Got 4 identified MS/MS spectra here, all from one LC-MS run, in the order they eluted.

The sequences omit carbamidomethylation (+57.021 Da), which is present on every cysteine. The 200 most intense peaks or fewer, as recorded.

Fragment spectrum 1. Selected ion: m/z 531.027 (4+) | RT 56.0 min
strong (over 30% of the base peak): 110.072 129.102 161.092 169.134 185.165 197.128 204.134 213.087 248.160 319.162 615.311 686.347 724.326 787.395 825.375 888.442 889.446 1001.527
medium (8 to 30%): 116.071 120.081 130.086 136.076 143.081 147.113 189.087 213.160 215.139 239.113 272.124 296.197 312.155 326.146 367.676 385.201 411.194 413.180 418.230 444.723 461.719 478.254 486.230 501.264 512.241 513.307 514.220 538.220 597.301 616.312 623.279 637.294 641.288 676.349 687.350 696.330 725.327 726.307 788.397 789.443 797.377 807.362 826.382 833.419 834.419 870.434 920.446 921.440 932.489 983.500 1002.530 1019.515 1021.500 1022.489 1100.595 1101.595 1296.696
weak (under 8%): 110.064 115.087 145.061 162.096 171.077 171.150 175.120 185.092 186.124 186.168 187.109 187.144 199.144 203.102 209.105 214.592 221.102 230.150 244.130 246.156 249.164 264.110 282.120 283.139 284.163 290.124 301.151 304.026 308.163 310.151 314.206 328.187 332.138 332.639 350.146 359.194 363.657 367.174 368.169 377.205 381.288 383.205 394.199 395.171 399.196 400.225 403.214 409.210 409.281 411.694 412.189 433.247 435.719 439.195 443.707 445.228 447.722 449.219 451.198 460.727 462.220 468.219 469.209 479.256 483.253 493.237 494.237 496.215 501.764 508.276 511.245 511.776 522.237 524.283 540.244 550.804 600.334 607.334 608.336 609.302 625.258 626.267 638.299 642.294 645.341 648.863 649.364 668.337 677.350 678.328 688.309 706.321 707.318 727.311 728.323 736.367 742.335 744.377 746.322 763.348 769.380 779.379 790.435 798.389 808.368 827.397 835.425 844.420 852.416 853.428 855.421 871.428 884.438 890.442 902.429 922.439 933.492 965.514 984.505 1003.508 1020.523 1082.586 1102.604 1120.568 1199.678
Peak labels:
Imm-H: 110.072
y2-NH3++: 116.071
y1-H2O+: 129.102
y1-NH3+: 130.086
y1+: 147.113
a2+: 161.092
a2+ 13C: 162.096
int. VP-CO: 169.134
b2-H2O+: 171.077
int. VV-CO: 171.150
int. PD-CO: 185.092
int. VI-CO: 185.165
int. VI-CO 13C: 186.168
int. IT-CO: 187.144
b2+: 189.087
int. VP: 197.128
int. VV: 199.144
int. TT: 203.102
int. AH: 209.105
int. PD: 213.087
int. VI: 213.160
int. IT: 215.139
int. TH-H2O: 221.102
y2-H2O+: 230.150
int. TH: 239.113
y2+: 248.160
y2+ 13C: 249.164
int. VPV: 296.197
y5++: 308.163
int. TAH: 310.151
int. PDV: 312.155
int. VIT: 314.206
int. STH: 326.146
int. HPD: 350.146
y3-H2O+: 359.194
b7++: 363.657
y3+: 377.205
y7++: 394.199
int. PDVP: 409.210
int. PVVI: 409.281
int. SSTH: 413.180
y8-H2O++: 435.719
int. AHTE: 439.195
y8++: 444.723
y8++ 13C: 445.228
b9++: 461.719
b9++ 13C: 462.220
y4+: 478.254
y4+ 13C: 479.256
b5-H2O+: 496.215
y9++: 501.264
y9++ 13C: 501.764
int. PDVPV: 508.276
y10++: 550.804
y5-H2O+: 597.301
y11++: 600.334
y5+: 615.311
y5+ 13C: 616.312
y12++: 648.863
y12++ 13C: 649.364
y6-H2O+: 668.337
y6+: 686.347
y6+ 13C: 687.350
b7+: 726.307
b7+ 13C: 727.311
y7-H2O+: 769.380
y7+: 787.395
y7+ 13C: 788.397
a8+: 797.377
b8-H2O+: 807.362
b8-H2O+ 13C: 808.368
b8+: 825.375
b8+ 13C: 826.382
y8-H2O+: 870.434
y8+: 888.442
y8+ 13C: 889.446
y8+ 13C2: 890.442
y9+: 1001.527
y9+ 13C: 1002.530
b10+: 1021.500
y10-H2O+: 1082.586
y10+: 1100.595
y10+ 13C: 1101.595
y10+ 13C2: 1102.604
b11+: 1120.568
Proposed peptide: TSSTHPDVPVVITTAHTETK
Confidence: 99%
Explained intensity: 59% | Bonds covered: 14 of 19 | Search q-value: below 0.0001 | Observed mass: 2120.079 Da

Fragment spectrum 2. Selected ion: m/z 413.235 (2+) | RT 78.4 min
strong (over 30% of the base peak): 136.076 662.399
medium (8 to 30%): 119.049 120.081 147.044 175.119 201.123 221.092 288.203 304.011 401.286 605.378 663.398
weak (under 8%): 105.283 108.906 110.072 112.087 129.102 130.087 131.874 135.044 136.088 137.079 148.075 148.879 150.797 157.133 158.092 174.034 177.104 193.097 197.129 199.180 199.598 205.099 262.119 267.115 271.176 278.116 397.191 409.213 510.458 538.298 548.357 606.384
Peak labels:
Imm-R-NH3: 112.087
Imm-F: 120.081
Imm-Y: 136.076
Imm-Y 13C: 137.079
y1-NH3+: 158.092
y1+: 175.119
int. GF-CO: 177.104
a2+: 193.097
int. GF: 205.099
b2+: 221.092
int. GGF: 262.119
y2-NH3+: 271.176
b3+: 278.116
y2+: 288.203
y3+: 401.286
y4+: 548.357
y5+: 605.378
y5+ 13C: 606.384
y6+: 662.399
y6+ 13C: 663.398
Proposed peptide: YGGFLLR
Confidence: 99%
Explained intensity: 74% | Bonds covered: 6 of 6 | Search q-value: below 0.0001 | Observed mass: 824.455 Da

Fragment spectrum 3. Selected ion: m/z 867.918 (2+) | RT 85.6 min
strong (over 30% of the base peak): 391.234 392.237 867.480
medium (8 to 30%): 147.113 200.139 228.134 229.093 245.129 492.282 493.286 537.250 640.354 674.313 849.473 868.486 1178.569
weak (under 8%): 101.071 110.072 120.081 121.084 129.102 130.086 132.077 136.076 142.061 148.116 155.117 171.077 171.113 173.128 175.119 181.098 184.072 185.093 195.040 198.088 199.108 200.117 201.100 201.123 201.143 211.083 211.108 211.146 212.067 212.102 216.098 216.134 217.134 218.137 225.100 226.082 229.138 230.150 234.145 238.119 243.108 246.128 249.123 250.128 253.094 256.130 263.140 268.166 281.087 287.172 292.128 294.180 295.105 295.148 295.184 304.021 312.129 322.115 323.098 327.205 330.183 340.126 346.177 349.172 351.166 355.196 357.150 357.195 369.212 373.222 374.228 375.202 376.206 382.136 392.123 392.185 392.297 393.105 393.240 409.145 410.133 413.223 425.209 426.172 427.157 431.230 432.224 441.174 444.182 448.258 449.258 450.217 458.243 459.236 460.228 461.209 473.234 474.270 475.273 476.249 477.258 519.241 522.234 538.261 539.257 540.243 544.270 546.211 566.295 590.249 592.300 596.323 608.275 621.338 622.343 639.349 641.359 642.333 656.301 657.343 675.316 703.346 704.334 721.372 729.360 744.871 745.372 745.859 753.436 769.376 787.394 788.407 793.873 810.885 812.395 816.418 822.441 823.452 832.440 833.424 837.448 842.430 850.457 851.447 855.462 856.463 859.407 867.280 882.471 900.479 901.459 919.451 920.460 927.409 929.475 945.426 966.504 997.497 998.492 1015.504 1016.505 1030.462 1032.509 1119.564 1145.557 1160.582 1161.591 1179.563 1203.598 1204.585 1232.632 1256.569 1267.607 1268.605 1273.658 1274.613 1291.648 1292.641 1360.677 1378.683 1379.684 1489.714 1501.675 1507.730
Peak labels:
Imm-Q: 101.071
Imm-H: 110.072
y1-H2O+: 129.102
y1-NH3+: 130.086
Imm-Y: 136.076
y1+: 147.113
y1+ 13C: 148.116
a2+: 201.100
b2-H2O+: 211.083
b2-NH3+: 212.067
y2-H2O+: 216.134
b2+: 229.093
y2+: 234.145
b3-NH3+: 340.126
y3+: 349.172
b3+: 357.150
b4-H2O+: 426.172
b4-NH3+: 427.157
int. HSTD: 441.174
b4+: 444.182
y4+: 450.217
y5-H2O+: 519.241
y5+: 537.250
b5-H2O+: 539.257
b5-NH3+: 540.243
y6-H2O+: 656.301
y6+: 674.313
y6+ 13C: 675.316
y13-H2O++: 744.871
y13-H2O++ 13C: 745.372
y7-H2O+: 769.376
y7+: 787.394
precursor-NH3++: 859.407
y8-H2O+: 882.471
y8+: 900.479
y9-H2O+: 997.497
y9+: 1015.504
y9+ 13C: 1016.505
y10+: 1178.569
y10+ 13C: 1179.563
b11-H2O+: 1267.607
b11-H2O+ 13C: 1268.605
y11+: 1291.648
y11+ 13C: 1292.641
y12-H2O+: 1360.677
y12+: 1378.683
y12+ 13C: 1379.684
y13-NH3+: 1489.714
Proposed peptide: NNQSLYDLLHSTDSK
Confidence: 99%
Explained intensity: 25% | Bonds covered: 13 of 14 | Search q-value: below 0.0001 | Observed mass: 1733.821 Da

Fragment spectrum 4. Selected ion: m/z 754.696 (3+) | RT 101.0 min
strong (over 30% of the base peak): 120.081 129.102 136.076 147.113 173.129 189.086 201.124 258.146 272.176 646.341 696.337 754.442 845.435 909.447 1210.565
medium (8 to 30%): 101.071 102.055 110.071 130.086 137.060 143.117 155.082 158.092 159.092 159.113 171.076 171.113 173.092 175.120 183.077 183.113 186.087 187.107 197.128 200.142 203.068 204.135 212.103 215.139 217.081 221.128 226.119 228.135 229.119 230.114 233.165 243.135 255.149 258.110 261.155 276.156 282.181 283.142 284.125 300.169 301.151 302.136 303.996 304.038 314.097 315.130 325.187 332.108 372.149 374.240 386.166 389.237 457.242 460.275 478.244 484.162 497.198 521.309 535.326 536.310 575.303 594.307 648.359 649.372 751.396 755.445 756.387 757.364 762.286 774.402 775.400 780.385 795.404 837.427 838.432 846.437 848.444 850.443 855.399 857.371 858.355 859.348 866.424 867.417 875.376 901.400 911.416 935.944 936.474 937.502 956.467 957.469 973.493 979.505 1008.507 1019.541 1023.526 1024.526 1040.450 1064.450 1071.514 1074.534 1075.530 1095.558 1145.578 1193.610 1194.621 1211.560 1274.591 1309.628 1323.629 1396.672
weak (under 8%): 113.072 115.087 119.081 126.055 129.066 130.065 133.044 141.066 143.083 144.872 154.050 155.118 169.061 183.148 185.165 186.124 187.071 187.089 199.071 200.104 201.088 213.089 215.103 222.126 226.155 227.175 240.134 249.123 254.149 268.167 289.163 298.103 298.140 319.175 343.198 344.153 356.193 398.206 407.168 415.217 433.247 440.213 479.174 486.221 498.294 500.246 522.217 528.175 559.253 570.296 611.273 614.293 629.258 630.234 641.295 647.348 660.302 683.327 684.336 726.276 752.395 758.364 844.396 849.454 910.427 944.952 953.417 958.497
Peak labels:
Imm-Q: 101.071
Imm-E: 102.055
y1-H2O+: 129.102
y2-NH3++: 130.065
y1-NH3+: 130.086
y1+: 147.113
a2+: 189.086
b2-H2O+: 199.071
b2+: 217.081
y4-NH3++: 222.126
int. ADA: 258.110
y2-H2O+: 258.146
y2+: 276.156
int. ATQ-H2O: 283.142
int. EAT-H2O: 284.125
int. ATQ: 301.151
int. EAT: 302.136
b3-H2O+: 314.097
b3+: 332.108
int. TQN: 344.153
int. QNI: 356.193
int. AQAD: 386.166
y3+: 389.237
int. LEAT: 415.217
int. TQNI: 457.242
y4+: 460.275
y9-H2O++: 478.244
y5+: 575.303
b6-H2O+: 630.234
y6+: 646.341
y6+ 13C: 647.348
y7-H2O+: 756.387
y7-NH3+: 757.364
y7-NH3+ 13C: 758.364
b7+: 762.286
y7+: 774.402
y7+ 13C: 775.400
y8+: 845.435
y8+ 13C: 846.437
b8-H2O+: 857.371
b8-NH3+: 858.355
b8+: 875.376
y9-NH3+: 956.467
y9-NH3+ 13C: 957.469
y9+: 973.493
y10+: 1074.534
y10+ 13C: 1075.530
y11+: 1145.578
Proposed peptide: SEDSTQNILEATQAQADAIEK
Confidence: 99%
Explained intensity: 31% | Bonds covered: 15 of 20 | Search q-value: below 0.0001 | Observed mass: 2261.066 Da
Apparently also in the isolation window: NAEGLSVGMQFIGGK, 2+, precursor 754.38. Ions: b2+ 186.087, y2+ 204.135, y3+ 261.155, b3+ 315.130, b4+ 372.149, y4+ 374.240, y5+ 521.309, y8+ 837.427, y10+ 1023.526

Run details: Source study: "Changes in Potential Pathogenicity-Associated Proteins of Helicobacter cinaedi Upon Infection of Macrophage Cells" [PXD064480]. The sample derives from Helicobacter cinaedi CCUG 18818 = ATCC BAA-847. Proteome of Helicobacter cinaedi strain BAA-847 was profiled under standard culture conditions and after 24 h infection of M1-type macrophages derived from donor blood, to find proteins linked to pathogenicity and foam cell formation. Recorded for this sample: strain: ATCC BAA-847. Proteins were subjected to digestion with trypsin. The spectra were recorded on Q Exactive HF.